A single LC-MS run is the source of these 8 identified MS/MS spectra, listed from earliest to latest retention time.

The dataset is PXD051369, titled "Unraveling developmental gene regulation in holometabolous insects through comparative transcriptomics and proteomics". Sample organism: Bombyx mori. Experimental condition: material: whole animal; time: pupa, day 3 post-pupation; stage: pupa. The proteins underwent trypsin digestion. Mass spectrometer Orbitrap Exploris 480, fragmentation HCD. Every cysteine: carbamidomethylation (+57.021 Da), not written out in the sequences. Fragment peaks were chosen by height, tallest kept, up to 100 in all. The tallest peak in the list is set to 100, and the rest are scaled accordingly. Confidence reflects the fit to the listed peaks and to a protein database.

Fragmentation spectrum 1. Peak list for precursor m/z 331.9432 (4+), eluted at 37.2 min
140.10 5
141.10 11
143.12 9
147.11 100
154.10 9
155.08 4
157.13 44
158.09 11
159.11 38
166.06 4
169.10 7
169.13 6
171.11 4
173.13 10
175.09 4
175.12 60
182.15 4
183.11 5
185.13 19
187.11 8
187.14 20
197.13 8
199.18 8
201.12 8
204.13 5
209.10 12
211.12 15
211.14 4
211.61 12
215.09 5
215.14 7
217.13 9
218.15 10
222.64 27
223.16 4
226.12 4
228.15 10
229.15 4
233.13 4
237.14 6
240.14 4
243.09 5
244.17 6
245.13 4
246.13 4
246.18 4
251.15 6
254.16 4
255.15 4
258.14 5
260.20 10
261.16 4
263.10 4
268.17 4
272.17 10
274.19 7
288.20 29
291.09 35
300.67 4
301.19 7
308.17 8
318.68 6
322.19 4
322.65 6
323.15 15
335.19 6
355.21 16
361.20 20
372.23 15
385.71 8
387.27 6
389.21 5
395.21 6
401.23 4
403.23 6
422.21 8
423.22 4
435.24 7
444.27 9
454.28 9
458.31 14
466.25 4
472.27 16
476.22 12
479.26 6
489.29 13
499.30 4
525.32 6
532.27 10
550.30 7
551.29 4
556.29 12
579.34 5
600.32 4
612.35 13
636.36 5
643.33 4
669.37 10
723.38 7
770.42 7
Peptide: LARPFQSAVHAK, probability 99%
Explained intensity: 27%
Cleavages seen: 7 of 11
Order not shown by the fragments: L1-A2, R3-Q6
Interpreted peaks:
- 147.11: y1
- 157.13: a2
- 185.13: b2
- 355.21: y3
- 472.27: int(ARPF)
- 612.35: y6
- 218.15: y2
- 454.28: y4
- 201.12: y2-NH3
- 308.17: int(AVH)
- 723.38: y7-NH3
- 435.24: y8-H2O 2+
- 395.21: int(SAVH)
- 525.32: y5
- 258.14: int(SAV)
- 401.23: int(RPF)
- 240.14: int(SAV-H2O)

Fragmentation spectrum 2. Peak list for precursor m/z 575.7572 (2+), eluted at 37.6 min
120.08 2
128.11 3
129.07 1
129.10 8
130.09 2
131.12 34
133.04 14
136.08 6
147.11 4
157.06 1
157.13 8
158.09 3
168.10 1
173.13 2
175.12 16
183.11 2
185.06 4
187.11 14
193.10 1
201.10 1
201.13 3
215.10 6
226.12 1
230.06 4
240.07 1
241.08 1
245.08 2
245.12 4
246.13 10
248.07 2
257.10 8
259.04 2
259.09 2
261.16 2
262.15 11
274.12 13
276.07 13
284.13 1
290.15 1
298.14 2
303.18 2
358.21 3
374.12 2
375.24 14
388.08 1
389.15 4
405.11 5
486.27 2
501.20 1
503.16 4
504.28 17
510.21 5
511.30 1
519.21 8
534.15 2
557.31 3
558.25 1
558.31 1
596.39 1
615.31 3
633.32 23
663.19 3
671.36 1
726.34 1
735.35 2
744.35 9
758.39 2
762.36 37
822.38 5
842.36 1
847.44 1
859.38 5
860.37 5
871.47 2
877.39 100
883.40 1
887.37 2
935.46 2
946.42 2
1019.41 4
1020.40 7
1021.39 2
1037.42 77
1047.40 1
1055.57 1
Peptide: ICDEEELSR, probability 99%
Explained intensity: 73%
Cleavages seen: 8 of 8
Order not shown by the fragments: none
Interpreted peaks:
- 877.39: y7
- 1037.42: y8
- 762.36: y6
- 633.32: y5
- 504.28: y4
- 175.12: y1
- 133.04: C(cam) immonium
- 375.24: y3
- 276.07: int(CD)
- 274.12: b2
- 262.15: y2
- 246.13: a2
- 744.35: y6-H2O
- 519.21: y8 2+
- 1020.40: y8-NH3
- 510.21: y8-H2O 2+
- 405.11: int(CDE)
- 859.38: y7-H2O
- 860.37: y7-NH3
- 1019.41: y8-H2O
- 389.15: b3
- 245.12: y2-NH3
- 503.16: int(DEEE)
- 158.09: y1-NH3
- 358.21: y3-NH3
- 615.31: y5-H2O
- 201.13: int(LS)
- 259.09: int(EE)
- 248.07: int(CD-CO)
- 245.08: int(DE)
- 534.15: int(CDEE)
- 374.12: int(DEE)
- 183.11: int(LS-H2O)
- 486.27: y4-H2O
- 173.13: int(LS-CO)
- 241.08: int(EE-H2O)

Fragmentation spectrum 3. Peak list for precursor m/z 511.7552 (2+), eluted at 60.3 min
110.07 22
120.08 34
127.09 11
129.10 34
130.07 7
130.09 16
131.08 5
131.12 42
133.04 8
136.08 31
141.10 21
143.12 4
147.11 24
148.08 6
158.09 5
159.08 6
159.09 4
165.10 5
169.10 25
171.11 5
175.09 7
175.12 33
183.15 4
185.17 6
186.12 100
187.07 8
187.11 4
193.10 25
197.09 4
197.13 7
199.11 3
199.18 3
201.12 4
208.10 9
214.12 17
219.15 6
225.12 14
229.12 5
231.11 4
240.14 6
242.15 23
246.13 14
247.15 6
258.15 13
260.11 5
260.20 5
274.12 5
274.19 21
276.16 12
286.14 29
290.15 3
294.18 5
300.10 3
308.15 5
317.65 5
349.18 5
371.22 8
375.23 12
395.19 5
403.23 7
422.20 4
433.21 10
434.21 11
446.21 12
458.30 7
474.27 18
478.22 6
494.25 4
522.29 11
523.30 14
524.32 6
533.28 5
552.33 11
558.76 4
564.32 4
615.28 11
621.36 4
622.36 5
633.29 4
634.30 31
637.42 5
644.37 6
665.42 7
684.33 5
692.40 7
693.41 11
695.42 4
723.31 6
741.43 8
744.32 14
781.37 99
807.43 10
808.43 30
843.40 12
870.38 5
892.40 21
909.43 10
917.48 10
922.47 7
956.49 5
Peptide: LQFCAEVR, probability 90%
Explained intensity: 28%
Cleavages seen: 7 of 7
Order not shown by the fragments: none
Interpreted peaks:
- 781.37: y6
- 120.08: F immonium
- 175.12: y1
- 634.30: y5
- 242.15: b2
- 274.19: y2
- 892.40: y7-NH3
- 474.27: y4
- 225.12: b2-NH3
- 446.21: y7-H2O 2+
- 909.43: y7
- 133.04: C(cam) immonium
- 403.23: y3
- 158.09: y1-NH3
- 317.65: y5 2+
Likely co-fragmented peptide: NVDAVFVEK [z=2] - y1 147.11, b2 214.12, y2 276.16, y3 375.23, y4 522.29, y5 621.36, y6 692.40, y7 807.43

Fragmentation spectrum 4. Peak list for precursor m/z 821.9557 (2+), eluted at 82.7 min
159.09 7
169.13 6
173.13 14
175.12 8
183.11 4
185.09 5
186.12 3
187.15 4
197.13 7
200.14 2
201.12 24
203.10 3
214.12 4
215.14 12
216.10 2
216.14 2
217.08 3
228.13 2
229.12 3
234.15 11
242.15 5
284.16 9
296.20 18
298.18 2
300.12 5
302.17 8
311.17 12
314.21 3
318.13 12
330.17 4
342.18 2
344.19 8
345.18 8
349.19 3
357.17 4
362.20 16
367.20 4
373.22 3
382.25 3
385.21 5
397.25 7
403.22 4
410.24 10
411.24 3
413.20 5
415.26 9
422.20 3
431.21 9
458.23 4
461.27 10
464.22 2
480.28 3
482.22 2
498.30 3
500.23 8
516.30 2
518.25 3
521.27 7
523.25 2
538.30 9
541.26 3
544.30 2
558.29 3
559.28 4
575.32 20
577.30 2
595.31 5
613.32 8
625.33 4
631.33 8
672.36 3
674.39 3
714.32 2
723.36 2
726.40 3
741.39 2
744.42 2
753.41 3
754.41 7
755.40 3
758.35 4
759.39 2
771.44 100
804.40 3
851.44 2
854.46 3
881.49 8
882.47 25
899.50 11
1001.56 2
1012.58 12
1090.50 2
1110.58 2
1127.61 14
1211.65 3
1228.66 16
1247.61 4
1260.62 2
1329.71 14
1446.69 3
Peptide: LSITTDLQPVNVQSK, probability 99%
Explained intensity: 80%
Cleavages seen: 11 of 14
Order not shown by the fragments: L1-S2, P9-V10, S14-K15
Interpreted peaks:
- 771.44: y7
- 882.47: y8-NH3
- 201.12: b2
- 575.32: y5
- 296.20: b3-H2O
- 362.20: y3
- 1228.66: y11
- 1127.61: y10
- 1329.71: y12
- 173.13: a2
- 1012.58: y9
- 318.13: int(TTD)
- 311.17: int(PVN)
- 215.14: int(IT)
- 899.50: y8
- 234.15: y2
- 461.27: y4
- 410.24: int(PVNV)
- 415.26: b4
- 284.16: int(SIT-H2O)
- 538.30: int(PVNVQ)
- 431.21: int(ITTD)
- 881.49: y8-H2O
- 613.32: b6-H2O
- 344.19: y3-H2O
- 302.17: int(SIT)
- 345.18: y3-NH3
- 631.33: b6
- 197.13: int(PV)
- 397.25: b4-H2O
- 754.41: y7-NH3
- 169.13: int(PV-CO)
- 185.09: int(TT-H2O)
- 300.12: int(TTD-H2O)
- 242.15: int(LQ)
- 330.17: int(TDL)
- 183.11: b2-H2O
- 458.23: int(TDLQ)
- 403.22: int(SITT)
- 214.12: int(VN)
- 625.33: int(PVNVQS)
- 187.15: int(IT-CO)
- 498.30: b5-H2O
- 726.40: b7-H2O
- 203.10: int(TT)
- 854.46: b8-H2O
- 314.21: b3
- 229.12: int(DL)
- 186.12: int(VN-CO)
- 217.08: int(TD)
- 558.29: y5-NH3
- 342.18: int(NVQ)
- 216.14: y2-H2O
- 216.10: int(QS)
- 744.42: b7
- 228.13: int(VQ)
- 200.14: int(VQ-CO)
- 1110.58: y10-NH3
- 516.30: b5

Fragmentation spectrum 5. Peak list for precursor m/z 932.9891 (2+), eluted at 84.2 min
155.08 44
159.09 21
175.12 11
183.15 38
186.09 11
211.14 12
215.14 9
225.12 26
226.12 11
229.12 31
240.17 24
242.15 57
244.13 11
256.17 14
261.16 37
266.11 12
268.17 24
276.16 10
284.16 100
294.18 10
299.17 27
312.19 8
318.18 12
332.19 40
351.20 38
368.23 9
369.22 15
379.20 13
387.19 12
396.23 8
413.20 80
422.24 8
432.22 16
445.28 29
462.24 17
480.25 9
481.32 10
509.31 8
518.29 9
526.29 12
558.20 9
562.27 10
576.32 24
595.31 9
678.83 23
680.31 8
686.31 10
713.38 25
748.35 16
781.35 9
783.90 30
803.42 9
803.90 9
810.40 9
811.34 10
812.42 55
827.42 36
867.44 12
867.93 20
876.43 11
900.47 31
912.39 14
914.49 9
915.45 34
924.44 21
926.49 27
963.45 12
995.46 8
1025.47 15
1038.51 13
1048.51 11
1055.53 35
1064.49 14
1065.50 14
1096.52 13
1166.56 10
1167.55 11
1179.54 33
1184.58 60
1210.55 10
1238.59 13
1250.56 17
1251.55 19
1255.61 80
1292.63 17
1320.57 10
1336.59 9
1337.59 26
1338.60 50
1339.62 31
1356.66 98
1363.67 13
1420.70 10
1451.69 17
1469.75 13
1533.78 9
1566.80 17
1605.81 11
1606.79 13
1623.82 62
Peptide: LQGPITAEEVNHMLANK, probability 90%
Explained intensity: 57%
Cleavages seen: 14 of 16
Order not shown by the fragments: L1-Q2, N16-K17
Interpreted peaks:
- 1356.66: y12
- 1255.61: y11
- 1623.82: y15
- 1184.58: y10
- 242.15: b2
- 812.42: y15 2+
- 155.08: int(GP)
- 332.19: y3
- 183.15: int(PI-CO)
- 261.16: y2
- 827.42: y7
- 1055.53: y9
- 1339.62: y12-NH3
- 229.12: int(EV)
- 783.90: y14 2+
- 445.28: y4
- 299.17: b3
- 926.49: y8
- 225.12: b2-NH3
- 713.38: y6
- 268.17: int(GPI)
- 576.32: y5
- 678.83: y12 2+
- 867.93: y16-NH3 2+
- 1566.80: y14
- 369.22: int(GPIT)
- 1238.59: y11-NH3
- 1606.79: y15-NH3
- 379.20: b4-NH3
- 1469.75: y13
- 1038.51: y9-NH3
- 867.44: y16-H2O 2+
- 211.14: int(PI)
- 1167.55: y10-NH3
- 1605.81: y15-H2O
- 244.13: y2-NH3
- 186.09: int(QG)
- 481.32: a5
- 1166.56: y10-H2O
- 294.18: int(PIT-H2O)
- 1420.70: b13
- 215.14: int(IT)
- 810.40: y7-NH3
- 368.23: a4
- 1533.78: b14
- 803.90: y15-NH3 2+
- 396.23: b4
- 509.31: b5
- 312.19: int(PIT)

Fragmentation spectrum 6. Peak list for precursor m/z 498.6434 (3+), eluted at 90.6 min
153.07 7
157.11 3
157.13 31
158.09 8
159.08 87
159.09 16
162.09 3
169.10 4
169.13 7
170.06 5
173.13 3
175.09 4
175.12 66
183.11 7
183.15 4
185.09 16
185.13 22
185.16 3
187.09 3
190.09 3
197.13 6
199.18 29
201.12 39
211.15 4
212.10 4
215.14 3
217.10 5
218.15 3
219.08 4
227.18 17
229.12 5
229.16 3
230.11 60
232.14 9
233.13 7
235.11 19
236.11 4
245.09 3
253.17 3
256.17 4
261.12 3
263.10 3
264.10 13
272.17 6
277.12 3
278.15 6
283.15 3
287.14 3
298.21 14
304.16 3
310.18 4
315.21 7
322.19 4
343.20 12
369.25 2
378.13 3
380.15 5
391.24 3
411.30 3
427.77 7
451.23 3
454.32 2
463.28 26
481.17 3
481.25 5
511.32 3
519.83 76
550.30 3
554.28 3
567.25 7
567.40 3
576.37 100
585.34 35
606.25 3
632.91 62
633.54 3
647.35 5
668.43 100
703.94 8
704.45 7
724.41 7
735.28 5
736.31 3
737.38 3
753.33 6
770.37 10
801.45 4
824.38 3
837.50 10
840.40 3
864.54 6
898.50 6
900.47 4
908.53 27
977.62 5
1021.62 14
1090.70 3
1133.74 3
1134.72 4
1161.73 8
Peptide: SAALIIALRPAIER, probability 99%
Explained intensity: 70%
Cleavages seen: 10 of 13
Order not shown by the fragments: L8-R9, P10-I12
Interpreted peaks:
- 576.37: y10 2+
- 668.43: y12 2+
- 159.08: b2
- 519.83: y9 2+
- 175.12: y1
- 632.91: y11 2+
- 230.11: b3
- 585.34: y5
- 157.13: int(AL-CO)
- 199.18: int(LI-CO)
- 908.53: y8-NH3
- 463.28: y8 2+
- 185.13: int(AL)
- 227.18: int(LI)
- 298.21: int(ALI)
- 1021.62: y9-NH3
- 343.20: b4
- 837.50: y7-NH3
- 703.94: y13 2+
- 158.09: y1-NH3
- 724.41: y6-NH3
- 315.21: a4
- 427.77: y7 2+
- 169.10: int(PA)
- 256.17: int(AAL)
- 212.10: b3-H2O
- 511.32: y9-NH3 2+
- 411.30: int(ALII)
- 287.14: y2-NH3
- 157.11: y1-H2O
- 304.16: y2
- 369.25: int(AALI)
- 454.32: int(IALR)

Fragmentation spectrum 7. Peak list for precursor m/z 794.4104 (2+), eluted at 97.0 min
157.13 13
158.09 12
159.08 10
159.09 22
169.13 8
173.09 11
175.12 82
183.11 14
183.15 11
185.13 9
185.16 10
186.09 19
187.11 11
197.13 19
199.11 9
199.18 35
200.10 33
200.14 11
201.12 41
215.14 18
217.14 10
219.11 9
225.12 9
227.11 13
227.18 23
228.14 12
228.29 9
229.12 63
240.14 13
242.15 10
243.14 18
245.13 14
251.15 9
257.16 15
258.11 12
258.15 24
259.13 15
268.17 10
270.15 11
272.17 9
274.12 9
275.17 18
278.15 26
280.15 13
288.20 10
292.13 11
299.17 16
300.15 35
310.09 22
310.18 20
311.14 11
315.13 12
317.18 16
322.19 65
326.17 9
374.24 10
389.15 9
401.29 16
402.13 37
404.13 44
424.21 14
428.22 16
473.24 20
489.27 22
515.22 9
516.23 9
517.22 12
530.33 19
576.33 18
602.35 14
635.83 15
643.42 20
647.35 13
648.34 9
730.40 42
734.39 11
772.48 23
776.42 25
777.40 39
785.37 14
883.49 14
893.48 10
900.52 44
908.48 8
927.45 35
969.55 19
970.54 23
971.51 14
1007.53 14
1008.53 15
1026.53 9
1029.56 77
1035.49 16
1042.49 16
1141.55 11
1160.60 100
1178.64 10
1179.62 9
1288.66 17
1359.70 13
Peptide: LDAQMEQEIELLR, probability 99%
Explained intensity: 31%
Cleavages seen: 10 of 12
Order not shown by the fragments: L1-D2, Q7-E8
Interpreted peaks:
- 1160.60: y9
- 175.12: y1
- 1029.56: y8
- 229.12: b2
- 900.52: y7
- 201.12: a2
- 300.15: b3
- 643.42: y5
- 530.33: y4
- 1288.66: y10
- 428.22: b4
- 401.29: y3
- 635.83: y10-H2O 2+
- 883.49: y7-NH3
- 1359.70: y11
- 158.09: y1-NH3
- 315.13: int(DAQ)
- 288.20: y2
- 389.15: int(QME)

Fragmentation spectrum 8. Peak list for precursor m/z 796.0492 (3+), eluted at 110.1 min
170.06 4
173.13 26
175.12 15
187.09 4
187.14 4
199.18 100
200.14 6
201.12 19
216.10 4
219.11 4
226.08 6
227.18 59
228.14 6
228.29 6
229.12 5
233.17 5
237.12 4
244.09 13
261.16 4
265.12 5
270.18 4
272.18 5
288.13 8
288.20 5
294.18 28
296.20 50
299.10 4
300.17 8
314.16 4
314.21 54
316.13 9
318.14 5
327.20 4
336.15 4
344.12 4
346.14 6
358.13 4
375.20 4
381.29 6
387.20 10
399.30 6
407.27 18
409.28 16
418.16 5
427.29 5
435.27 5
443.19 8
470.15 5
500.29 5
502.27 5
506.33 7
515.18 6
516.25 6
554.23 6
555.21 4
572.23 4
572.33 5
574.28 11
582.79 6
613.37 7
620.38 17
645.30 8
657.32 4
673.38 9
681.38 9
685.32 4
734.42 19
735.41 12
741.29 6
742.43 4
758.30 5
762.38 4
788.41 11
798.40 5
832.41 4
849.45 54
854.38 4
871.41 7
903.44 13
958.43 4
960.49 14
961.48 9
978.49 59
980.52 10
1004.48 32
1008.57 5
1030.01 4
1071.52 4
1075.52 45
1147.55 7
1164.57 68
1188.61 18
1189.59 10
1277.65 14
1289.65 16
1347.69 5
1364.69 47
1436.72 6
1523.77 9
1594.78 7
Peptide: SSNENLFASFTLATDDTHFLR, probability 99%
Explained intensity: 17%
Cleavages seen: 15 of 20
Order not shown by the fragments: S1-E4, N5-F7
Interpreted peaks:
- 1075.52: y9
- 1004.48: y8
- 1188.61: y10
- 1289.65: y11
- 175.12: y1
- 903.44: y7
- 788.41: y6
- 1523.77: y13
- 673.38: y5
- 1594.78: y14
- 1436.72: y12
- 515.18: b5-NH3
- 418.16: b4
- 572.33: y4
- 435.27: y3
- 288.20: y2
- 762.38: y13 2+